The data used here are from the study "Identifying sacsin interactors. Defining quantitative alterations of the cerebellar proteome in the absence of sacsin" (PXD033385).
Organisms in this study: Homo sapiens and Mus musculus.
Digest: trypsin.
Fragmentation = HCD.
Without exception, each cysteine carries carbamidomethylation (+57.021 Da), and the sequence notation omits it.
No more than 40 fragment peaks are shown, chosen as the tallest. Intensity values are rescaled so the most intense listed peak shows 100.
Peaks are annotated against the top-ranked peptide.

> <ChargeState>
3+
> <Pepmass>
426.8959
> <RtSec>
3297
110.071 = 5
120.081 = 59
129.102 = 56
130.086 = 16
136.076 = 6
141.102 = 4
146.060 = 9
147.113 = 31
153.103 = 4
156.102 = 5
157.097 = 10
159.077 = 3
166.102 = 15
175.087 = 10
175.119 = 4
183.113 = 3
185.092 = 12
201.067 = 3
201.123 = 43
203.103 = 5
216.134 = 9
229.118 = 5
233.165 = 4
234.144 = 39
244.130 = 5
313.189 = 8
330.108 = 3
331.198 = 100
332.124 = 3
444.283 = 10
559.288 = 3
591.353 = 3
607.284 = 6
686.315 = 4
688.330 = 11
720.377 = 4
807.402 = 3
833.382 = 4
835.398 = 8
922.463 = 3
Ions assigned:
mz,ion
331.198,y3
120.081,imm. F
129.102,y1-H2O
201.123,a2
234.144,y2
147.113,y1
130.086,y1-NH3
166.102,y3 2+
185.092,int(PS)
688.330,b5
157.097,y3-H2O 2+
444.283,y4
216.134,y2-H2O
835.398,b6
313.189,y3-H2O
607.284,int(KW[+15.9949]EF)
229.118,b2
807.402,a6
559.288,b4
922.463,y7
591.353,y5
332.124,int(W[+15.9949]E)
Likeliest peptide: DIKW[+15.9949]EFIPSK
Estimated confidence: high
Also possible: nothing close
Chemical formula: C61H91N13O17 | Calculated monoisotopic mass: 1277.6656 Da | Error: +0.2 ppm | Share of listed intensity explained: 85% | Backbone bonds with an ion: 8 of 9 | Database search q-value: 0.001 | Source protein: V-type proton ATPase catalytic subunit A (Atp6v1a, P50516) | Position in protein: 130-139 | Protein's organism: Mus musculus | Measured neutral mass: 1277.666 Da | Residues the ladder does not order: D1-I2